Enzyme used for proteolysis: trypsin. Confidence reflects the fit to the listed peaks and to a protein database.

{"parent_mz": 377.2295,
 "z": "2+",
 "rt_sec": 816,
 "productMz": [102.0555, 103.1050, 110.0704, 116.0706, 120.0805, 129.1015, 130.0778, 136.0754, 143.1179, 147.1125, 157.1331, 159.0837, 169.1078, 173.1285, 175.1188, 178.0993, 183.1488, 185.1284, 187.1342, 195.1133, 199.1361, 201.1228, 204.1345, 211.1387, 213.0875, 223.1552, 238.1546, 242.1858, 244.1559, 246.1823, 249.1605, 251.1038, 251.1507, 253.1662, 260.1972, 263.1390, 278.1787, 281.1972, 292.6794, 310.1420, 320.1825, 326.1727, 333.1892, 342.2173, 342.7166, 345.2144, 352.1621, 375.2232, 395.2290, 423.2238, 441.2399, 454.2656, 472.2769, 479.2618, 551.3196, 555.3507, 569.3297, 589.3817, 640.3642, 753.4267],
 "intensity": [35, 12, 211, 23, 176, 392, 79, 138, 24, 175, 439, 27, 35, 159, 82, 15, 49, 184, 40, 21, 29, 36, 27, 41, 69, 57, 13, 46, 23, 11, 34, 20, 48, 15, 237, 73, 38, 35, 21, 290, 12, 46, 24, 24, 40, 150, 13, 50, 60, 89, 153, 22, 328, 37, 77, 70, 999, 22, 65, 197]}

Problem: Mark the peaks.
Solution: 147.11: y1 +K, 260.20: y2 +L, 375.22: y3 +D, 472.28: y4 +P, 569.33: y5 +P, 640.36: y6 +A, 185.13: b2 +LA, 129.10: y1-H2O, 242.19: y2-H2O, 454.27: y4-H2O, 551.32: y5-H2O, 157.13: a2, 195.11: internal PP, 213.09: internal PD, 310.14: internal PPD, 326.17: internal PDL, 423.22: internal PPDL

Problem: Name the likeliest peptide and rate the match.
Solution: LAPPDLK (prob. 0.99)